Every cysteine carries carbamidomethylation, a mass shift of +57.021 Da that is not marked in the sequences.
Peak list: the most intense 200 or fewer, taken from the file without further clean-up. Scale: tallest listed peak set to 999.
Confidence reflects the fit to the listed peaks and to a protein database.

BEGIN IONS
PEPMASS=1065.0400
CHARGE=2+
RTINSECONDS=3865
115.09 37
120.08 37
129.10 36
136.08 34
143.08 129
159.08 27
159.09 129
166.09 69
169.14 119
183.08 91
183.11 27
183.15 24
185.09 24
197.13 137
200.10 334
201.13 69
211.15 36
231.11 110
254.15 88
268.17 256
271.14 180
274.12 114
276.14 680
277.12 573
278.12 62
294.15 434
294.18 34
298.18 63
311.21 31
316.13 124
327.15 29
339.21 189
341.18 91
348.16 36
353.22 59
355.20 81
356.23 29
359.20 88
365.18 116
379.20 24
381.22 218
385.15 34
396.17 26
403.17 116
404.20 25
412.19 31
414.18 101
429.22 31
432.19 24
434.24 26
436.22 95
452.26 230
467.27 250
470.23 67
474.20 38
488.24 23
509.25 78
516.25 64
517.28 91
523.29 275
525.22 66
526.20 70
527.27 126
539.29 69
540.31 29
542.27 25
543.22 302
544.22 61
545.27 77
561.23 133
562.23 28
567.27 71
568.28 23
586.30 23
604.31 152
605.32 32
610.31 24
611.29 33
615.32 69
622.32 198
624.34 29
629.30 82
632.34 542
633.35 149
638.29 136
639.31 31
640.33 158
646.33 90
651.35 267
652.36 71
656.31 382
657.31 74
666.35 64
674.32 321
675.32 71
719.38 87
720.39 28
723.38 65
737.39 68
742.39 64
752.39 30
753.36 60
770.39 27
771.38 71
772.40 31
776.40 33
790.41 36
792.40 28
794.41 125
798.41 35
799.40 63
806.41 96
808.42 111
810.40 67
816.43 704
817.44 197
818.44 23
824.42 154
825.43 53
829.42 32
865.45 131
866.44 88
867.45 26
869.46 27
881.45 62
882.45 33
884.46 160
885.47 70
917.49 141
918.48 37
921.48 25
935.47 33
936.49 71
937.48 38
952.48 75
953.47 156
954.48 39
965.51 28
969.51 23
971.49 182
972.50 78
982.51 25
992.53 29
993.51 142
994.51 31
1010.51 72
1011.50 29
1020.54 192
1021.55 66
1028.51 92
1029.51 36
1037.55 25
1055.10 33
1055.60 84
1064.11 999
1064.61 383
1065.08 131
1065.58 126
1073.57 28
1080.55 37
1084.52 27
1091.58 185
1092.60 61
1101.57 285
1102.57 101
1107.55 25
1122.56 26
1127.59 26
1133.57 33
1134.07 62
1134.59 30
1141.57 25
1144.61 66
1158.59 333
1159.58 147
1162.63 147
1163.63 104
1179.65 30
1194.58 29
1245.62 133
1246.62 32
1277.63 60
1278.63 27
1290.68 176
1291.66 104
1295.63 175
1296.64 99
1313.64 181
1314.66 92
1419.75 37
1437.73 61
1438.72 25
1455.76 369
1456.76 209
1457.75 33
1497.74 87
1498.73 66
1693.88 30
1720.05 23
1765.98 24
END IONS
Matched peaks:
166.09,y1+ +F
294.15,y2+ +Q
365.18,y3+ +A
436.22,y4+ +A
632.34,y6+ +PV
719.38,y7+ +S
816.43,y8+ +P
917.49,y9+ +T
1101.57,y11+ +PS
1158.59,y12+ +G
1245.62,y13+ +S
1455.76,y15+ +PL
201.13,b2+ +LS
359.20,b4+ +AS
545.27,b5+ +W
674.32,b6+ +E
771.38,b7+ +P
884.46,b8+ +L
971.49,b9+ +S
1028.51,b10+ +G
1313.64,b13+ +PST
1497.74,b15+ +PS
276.14,y2-H2O+
277.12,y2-NH3+
348.16,y3-NH3+
615.32,y6-NH3+
799.40,y8-NH3+
1141.57,y12-NH3+
183.11,b2-H2O+
254.15,b3-H2O+
341.18,b4-H2O+
527.27,b5-H2O+
656.31,b6-H2O+
753.36,b7-H2O+
953.47,b9-H2O+
1010.51,b10-H2O+
1107.55,b11-H2O+
1194.58,b12-H2O+
1295.63,b13-H2O+
646.33,a6+
115.09,internal AA-CO
143.08,internal AA
159.08,internal SA
169.14,internal PV-CO
183.15,internal PL-CO
185.09,internal PS
197.13,internal PV
200.10,internal AQ
211.15,internal PL
268.17,internal PVA
271.14,internal AAQ
274.12,internal SW
298.18,internal PLS
316.13,internal WE
339.21,internal PVAA
355.20,internal PLSG
381.22,internal PSPV
385.15,internal SWE-H2O
403.17,internal SWE
452.26,internal PLSGP
467.27,internal PVAAQ
470.23,internal PSTPS
474.20,internal ASWE
523.29,internal PSPVAA
539.29,internal PLSGPS
120.08,immonium F
159.09,immonium W
278.12,y2-NH3+ iso1
633.35,y6+ iso1
657.31,b6-H2O+ iso1
675.32,b6+ iso1
720.39,y7+ iso1
817.44,y8+ iso1
818.44,y8+ iso2
885.47,b8+ iso1
918.48,y9+ iso1
972.50,b9+ iso1
1029.51,b10+ iso1
1102.57,y11+ iso1
1246.62,y13+ iso1
1296.64,b13-H2O+ iso1
1314.66,b13+ iso1
1456.76,y15+ iso1
1457.75,y15+ iso2
1498.73,b15+ iso1
Plausible peptides:
#1 LSASWEPLSGPSTPSPVAAQF (prob. 0.99)
Chemical formula: C97H145N23O31; Mass error: +8.3 ppm; Matched intensity: 58%; Protein match: F-BAR domain only protein 1 (FCHO1, O14526); Location: 832-852; Organism: Homo sapiens

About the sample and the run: The sample was prepared from Homo sapiens. Fragmentation method: HCD.